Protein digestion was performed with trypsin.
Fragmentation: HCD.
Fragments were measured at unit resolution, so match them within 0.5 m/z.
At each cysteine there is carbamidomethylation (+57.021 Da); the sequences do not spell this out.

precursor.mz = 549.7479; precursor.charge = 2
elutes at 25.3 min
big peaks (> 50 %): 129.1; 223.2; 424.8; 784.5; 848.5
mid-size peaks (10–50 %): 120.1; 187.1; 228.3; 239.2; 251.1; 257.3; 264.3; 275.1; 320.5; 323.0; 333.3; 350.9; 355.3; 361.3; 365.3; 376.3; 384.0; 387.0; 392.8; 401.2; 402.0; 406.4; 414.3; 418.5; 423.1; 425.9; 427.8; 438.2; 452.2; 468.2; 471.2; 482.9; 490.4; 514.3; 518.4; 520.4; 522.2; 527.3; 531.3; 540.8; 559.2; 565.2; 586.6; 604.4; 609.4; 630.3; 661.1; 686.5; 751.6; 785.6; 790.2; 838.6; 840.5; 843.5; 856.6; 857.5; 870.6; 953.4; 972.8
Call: SYPM(ox)NEVSR
Confidence in the match: near certain
Modified residues: oxidation on M4; Molecular formula: C45H71N13O17S; Error: +0.1 ppm; Explained intensity: 30%; Backbone bonds with an ion: 5 of 8; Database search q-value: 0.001; Organism: Deinococcus radiodurans; Measured neutral mass: 1097.481 Da
Ions assigned: 223.2: a2, 251.1: b2, 361.3: y3, 376.3: y6^2+, 424.8: y7^2+, 490.4: y4, 540.8: p-H2O^2+, 604.4: y5, 609.4: b5, 848.5: y7